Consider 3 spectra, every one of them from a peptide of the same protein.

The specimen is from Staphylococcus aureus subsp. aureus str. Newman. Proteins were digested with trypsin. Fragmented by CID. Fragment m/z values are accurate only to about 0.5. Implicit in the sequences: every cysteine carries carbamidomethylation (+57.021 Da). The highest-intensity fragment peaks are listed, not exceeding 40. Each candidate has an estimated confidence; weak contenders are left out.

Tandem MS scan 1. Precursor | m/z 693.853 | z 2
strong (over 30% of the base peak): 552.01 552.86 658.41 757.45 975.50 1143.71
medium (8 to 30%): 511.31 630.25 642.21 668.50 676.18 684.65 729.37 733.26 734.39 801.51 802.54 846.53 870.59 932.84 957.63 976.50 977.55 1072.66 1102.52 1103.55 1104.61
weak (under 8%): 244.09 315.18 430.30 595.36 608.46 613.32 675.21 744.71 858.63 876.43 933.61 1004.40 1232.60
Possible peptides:
1) NEADSLVFQVEK[Label:13C(6)15N(2)], 0.99
Annotated peaks: 511.31 [y4] | 658.41 [y5] | 757.45 [y6] | 870.59 [y7] | 957.63 [y8] | 1072.66 [y9] | 1143.71 [y10] | 244.09 [b2] | 315.18 [b3] | 430.30 [b4] | 630.25 [b6] | 729.37 [b7] | 876.43 [b8] | 1004.40 [b9] | 1103.55 [b10] | 1232.60 [b11] | 613.32 [b6-NH3] | 858.63 [b8-H2O] | 684.65 [precursor-H2O^2] | 1104.61 [b10 iso1]

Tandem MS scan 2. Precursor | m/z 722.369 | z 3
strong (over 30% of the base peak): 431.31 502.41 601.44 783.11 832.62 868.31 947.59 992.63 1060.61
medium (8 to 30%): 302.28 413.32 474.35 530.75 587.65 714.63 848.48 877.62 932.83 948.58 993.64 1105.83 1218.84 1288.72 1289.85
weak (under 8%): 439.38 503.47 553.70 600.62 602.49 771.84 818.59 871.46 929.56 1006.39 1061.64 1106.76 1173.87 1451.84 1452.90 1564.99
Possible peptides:
1) LGGDDFDQVIIDYLVAEFK[Label:13C(6)15N(2)], 0.99
Annotated peaks: 302.28 [y2] | 431.31 [y3] | 502.41 [y4] | 601.44 [y5] | 714.63 [y6] | 877.62 [y7] | 439.38 [y7^2] | 992.63 [y8] | 1105.83 [y9] | 553.70 [y9^2] | 1218.84 [y10] | 848.48 [b8] | 947.59 [b9] | 474.35 [b9^2] | 1060.61 [b10] | 530.75 [b10^2] | 1173.87 [b11] | 587.65 [b11^2] | 1288.72 [b12] | 1451.84 [b13] | 1564.99 [b14] | 783.11 [b14^2] | 832.62 [b15^2] | 868.31 [b16^2] | 932.83 [b17^2] | 1006.39 [b18^2] | 413.32 [y3-H2O] | 929.56 [b9-H2O] | 503.47 [y4 iso1] | 602.49 [y5 iso1] | 948.58 [b9 iso1] | 993.64 [y8 iso1] | 1061.64 [b10 iso1] | 1106.76 [y9 iso1] | 1289.85 [b12 iso1] | 1452.90 [b13 iso1]

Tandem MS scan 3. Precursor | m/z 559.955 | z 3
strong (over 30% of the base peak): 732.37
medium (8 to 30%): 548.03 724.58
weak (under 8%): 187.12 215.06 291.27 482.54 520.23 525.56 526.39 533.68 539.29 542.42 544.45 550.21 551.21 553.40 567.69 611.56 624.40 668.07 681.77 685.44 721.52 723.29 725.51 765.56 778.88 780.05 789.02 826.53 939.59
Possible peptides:
1) TLTDLGENIGEEDK[Label:13C(6)15N(2)]K[Label:13C(6)15N(2)], 0.99
Annotated peaks: 539.29 [y9^2] | 567.69 [y10^2] | 624.40 [y11^2] | 681.77 [y12^2] | 732.37 [y13^2] | 215.06 [b2] | 723.29 [y13-H2O^2] | 826.53 [b8-H2O] | 187.12 [a2]

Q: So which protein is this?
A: Chaperone protein DnaK (dnaK, A6QHC3).

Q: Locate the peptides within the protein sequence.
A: LGGDDFDQVIIDYLVAEFK (197-215), NEADSLVFQVEK (507-518), TLTDLGENIGEEDKK (519-533).

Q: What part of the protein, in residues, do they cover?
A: 46 of the 610 residues, or 8%.